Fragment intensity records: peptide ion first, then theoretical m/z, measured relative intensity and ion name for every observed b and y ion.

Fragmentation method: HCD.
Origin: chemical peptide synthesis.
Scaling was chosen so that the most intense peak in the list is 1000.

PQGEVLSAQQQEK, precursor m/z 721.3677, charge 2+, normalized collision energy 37
147.11  150 y1, 226.12  1000 b2, 276.16  120 y2, 283.14  370 b3, 404.21  190 y3
412.18  600 b4, 511.25  230 b5, 532.27  250 y4, 624.34  110 b6, 660.33  200 y5
711.37  40 b7, 731.37  310 y6, 782.40  30 b8, 818.40  720 y7, 910.46  30 b9
931.48  530 y8, 1030.55  230 y9, 1159.60  50 y10, 1216.62  370 y11, 1344.68  40 y12

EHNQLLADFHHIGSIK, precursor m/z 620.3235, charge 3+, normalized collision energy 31
147.11  804 y1, 260.20  175 y2, 267.11  1000 b2, 327.70  134 y6^2, 347.23  93 y3
381.15  268 b3, 396.23  340 y7^2, 404.25  412 y4, 469.76  732 y8^2, 509.21  217 b4
517.33  464 y5, 527.28  155 y9^2, 562.80  309 y10^2, 619.34  340 y11^2, 622.29  299 b5
654.39  990 y6, 675.88  299 y12^2, 735.38  144 b6, 739.91  93 y13^2, 796.93  412 y14^2
800.39  103 b14^2, 806.42  52 b7, 921.44  206 b8, 938.52  206 y8, 1053.55  196 y9
1068.51  82 b9, 1124.58  351 y10, 1205.57  52 b10, 1237.67  268 y11, 1350.75  72 y12

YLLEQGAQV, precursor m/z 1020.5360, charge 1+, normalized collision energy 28
246.14  380 y2, 277.15  1000 b2, 317.18  80 y3, 374.20  110 y4, 390.24  500 b3
502.26  950 y5, 519.28  610 b4, 631.30  300 y6, 647.34  800 b5, 704.36  390 b6
744.39  250 y7, 775.40  760 b7, 857.47  40 y8, 903.46  500 b8

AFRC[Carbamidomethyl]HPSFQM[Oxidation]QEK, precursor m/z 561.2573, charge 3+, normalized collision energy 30
147.11  140 y1, 276.16  40 y2, 336.66  190 b5^2, 375.21  30 b3, 385.18  50 b6^2
428.70  170 b7^2, 502.23  60 b8^2, 505.73  730 y8^2, 535.24  60 b4, 551.25  60 y4
566.26  160 b9^2, 639.78  50 b10^2, 672.30  1000 b5, 679.31  40 y5, 703.81  80 b11^2
732.33  20 y11^2, 768.33  80 b12^2, 826.38  140 y6, 913.41  150 y7, 1010.46  100 y8

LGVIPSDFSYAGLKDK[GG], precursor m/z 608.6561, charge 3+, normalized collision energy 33
171.11  170 b2, 261.16  120 y1, 270.18  1000 b3, 309.18  20 y4^2, 337.70  10 y5^2
373.21  20 y6^2, 376.18  180 y2, 383.27  130 b4, 454.75  10 y7^2, 504.28  320 y3
617.36  180 y4, 672.83  20 y11^2, 674.38  580 y5, 682.38  50 b7, 721.35  750 y12^2
745.42  460 y6, 777.89  90 y13^2, 829.45  20 b8, 908.48  180 y7, 916.48  50 b9
995.52  180 y8, 1079.54  10 b10, 1142.58  60 y9, 1257.61  70 y10, 1344.64  90 y11
1441.70  50 y12

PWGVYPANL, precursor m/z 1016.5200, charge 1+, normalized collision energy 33
132.10  10 y1, 246.14  170 y2, 284.14  410 b2, 317.18  50 y3, 341.16  1000 b3
414.23  570 y4, 440.23  730 b4, 577.30  270 y5, 603.29  220 b5, 700.35  40 b6
771.38  30 b7

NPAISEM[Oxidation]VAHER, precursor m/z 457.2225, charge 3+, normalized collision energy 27
175.12  50 y1, 212.10  140 b2, 221.11  20 y3^2, 256.63  30 y4^2, 283.14  90 b3
304.16  40 y2, 306.17  10 y5^2, 379.68  80 y6^2, 441.22  160 y3, 444.21  150 y7^2
487.72  1000 y8^2, 512.26  300 y4, 544.26  350 y9^2, 579.78  300 y10^2, 611.33  110 y5
628.31  70 y11^2, 758.36  40 y6, 759.33  30 b7, 887.40  10 y7, 974.44  70 y8

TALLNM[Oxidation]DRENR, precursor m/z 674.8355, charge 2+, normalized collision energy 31
173.09  630 b2, 175.12  510 y1, 286.18  670 b3, 289.16  1000 y2, 399.26  120 b4
418.20  200 y3, 513.30  30 b5, 574.31  520 y4, 689.33  40 y5, 775.37  40 b7
1060.51  140 b9, 1174.55  40 b10

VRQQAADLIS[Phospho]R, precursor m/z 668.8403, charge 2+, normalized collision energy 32
175.12  130 y1, 256.18  70 b2, 384.24  30 b3, 512.29  40 b4, 619.31  160 y10^2
654.37  30 b6, 769.40  1000 b7, 882.48  100 b8, 995.56  40 b9

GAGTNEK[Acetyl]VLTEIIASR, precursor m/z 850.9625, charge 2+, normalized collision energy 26
175.12  70 y1, 186.09  10 b3, 262.15  140 y2, 287.14  70 b4, 333.19  340 y3
401.18  50 b5, 446.27  230 y4, 530.22  100 b6, 559.36  170 y5, 688.40  220 y6
700.33  150 b7, 707.90  50 y12^2, 758.42  20 y13^2, 786.93  30 y14^2, 789.45  520 y7
799.39  170 b8, 822.45  10 y15^2, 902.53  1000 y8, 912.48  100 b9, 1001.60  730 y9
1013.53  20 b10, 1142.57  40 b11, 1171.70  440 y10, 1255.65  50 b12, 1300.75  220 y11
1368.74  50 b13, 1414.79  140 y12

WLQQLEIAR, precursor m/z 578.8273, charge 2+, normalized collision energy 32
175.12  90 y1, 246.16  110 y2, 300.17  200 b2, 359.24  160 y3, 428.23  80 b3
429.25  30 y7^2, 485.79  10 y8^2, 488.28  220 y4, 556.29  20 b4, 601.37  320 y5
729.43  500 y6, 857.48  1000 y7, 970.57  350 y8

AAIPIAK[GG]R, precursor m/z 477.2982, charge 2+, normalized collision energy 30
143.08  50 b2, 175.12  30 y1, 256.17  50 b3, 349.72  760 y5^2, 406.26  40 y6^2
417.26  20 y2, 488.29  210 y3, 601.38  130 y4, 698.43  1000 y5, 811.51  20 y6

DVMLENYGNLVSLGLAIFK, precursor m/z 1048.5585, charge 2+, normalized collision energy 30
147.11  240 y1, 215.10  680 b2, 294.18  470 y2, 346.14  1000 b3, 407.27  150 y3
459.23  280 b4, 478.30  350 y4, 648.41  540 y6, 761.49  150 y7, 819.45  100 y15^2
848.52  720 y8, 865.38  100 b7, 947.59  390 y9, 1231.74  570 y12, 1508.85  140 y14
1637.89  140 y15

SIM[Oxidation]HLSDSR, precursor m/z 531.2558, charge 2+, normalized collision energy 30
175.12  100 y1, 201.12  160 b2, 262.15  1000 y2, 348.16  100 b3, 357.68  190 y6^2
377.18  40 y3, 431.20  570 y7^2, 464.21  340 y4, 485.22  120 b4, 487.74  70 y8^2
577.29  340 y5, 598.30  110 b5, 685.33  20 b6, 714.35  440 y6, 800.36  240 b7
861.39  210 y7